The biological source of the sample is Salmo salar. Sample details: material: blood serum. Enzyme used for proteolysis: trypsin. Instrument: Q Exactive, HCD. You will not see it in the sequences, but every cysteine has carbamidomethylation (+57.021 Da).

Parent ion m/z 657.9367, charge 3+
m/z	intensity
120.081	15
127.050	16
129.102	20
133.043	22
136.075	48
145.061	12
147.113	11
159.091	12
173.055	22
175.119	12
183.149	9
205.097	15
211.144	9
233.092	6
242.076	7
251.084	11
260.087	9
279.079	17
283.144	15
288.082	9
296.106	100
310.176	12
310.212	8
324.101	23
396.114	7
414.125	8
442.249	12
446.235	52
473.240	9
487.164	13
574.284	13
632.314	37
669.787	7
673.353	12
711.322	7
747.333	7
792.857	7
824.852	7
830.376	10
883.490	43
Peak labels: {"y1 +R": 175.119, "y4 +PSS": 446.235, "y5 +W": 632.314, "y11²⁺": 669.787, "y13²⁺ +YF": 824.852, "b2 +CY": 324.101, "b3 +Y": 487.164, "y7-CH4SO": 830.376, "y13-CH4SO²⁺": 792.857, "a1": 133.043, "a2": 296.106, "imm(F)": 120.081, "imm(Y)": 136.075, "imm(W)": 159.091}
Best candidate: CYYFSNDKM(ox)DWPSSR
Confidence: 0.99
Calculated monoisotopic mass: 1970.7927 Da | Precursor mass error: -2.3 ppm | Cleavages seen: 6 of 14 | Residues whose order the peaks leave open: C1-Y2, S5-D10, P12-S14